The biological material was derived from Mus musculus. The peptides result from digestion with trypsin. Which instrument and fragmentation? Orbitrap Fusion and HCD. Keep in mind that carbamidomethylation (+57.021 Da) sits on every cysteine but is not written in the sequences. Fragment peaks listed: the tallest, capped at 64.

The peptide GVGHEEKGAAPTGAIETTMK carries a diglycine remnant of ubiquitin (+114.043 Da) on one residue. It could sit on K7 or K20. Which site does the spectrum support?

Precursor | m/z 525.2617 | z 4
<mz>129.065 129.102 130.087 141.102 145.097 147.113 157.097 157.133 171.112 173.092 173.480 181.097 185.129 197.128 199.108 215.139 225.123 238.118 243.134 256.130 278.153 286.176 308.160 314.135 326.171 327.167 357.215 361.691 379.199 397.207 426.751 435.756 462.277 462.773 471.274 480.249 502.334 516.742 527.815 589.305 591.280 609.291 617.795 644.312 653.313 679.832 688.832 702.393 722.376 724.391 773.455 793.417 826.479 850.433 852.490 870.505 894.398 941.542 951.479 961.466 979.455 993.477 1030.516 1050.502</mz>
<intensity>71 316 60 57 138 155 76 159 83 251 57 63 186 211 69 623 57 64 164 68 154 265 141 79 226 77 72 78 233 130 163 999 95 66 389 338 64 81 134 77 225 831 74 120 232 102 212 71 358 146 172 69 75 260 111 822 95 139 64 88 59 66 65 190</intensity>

Site assignment: K7 (GVGHEEK[+114.0429]GAAPTGAIETTMK). Modification at K7 explains y4 at 480.249, y5 at 609.291 and y6 at 722.376; modification at K20 does not.

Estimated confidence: 99%
Peaks accounted for: 129.10 (a2), 130.09 (y1-NH3), 147.11 (y1), 157.10 (b2), 181.10 (y3-H2O(2+)), 238.12 (int PTG-H2O), 256.13 (int PTG), 278.15 (y2), 327.17 (int APTG), 361.69 (y6(2+)), 379.20 (y3), 397.21 (y7(2+)), 480.25 (y4), 516.74 (b10-H2O(2+)), 591.28 (y5-H2O), 609.29 (y5), 644.31 (b13-H2O(2+)), 653.31 (b13(2+)), 679.83 (b14-H2O(2+)), 688.83 (b14(2+)), 722.38 (y6), 793.42 (y7), 850.43 (y8), 951.48 (y9), 979.46 (b9), 1030.52 (y10-H2O), 1050.50 (b10)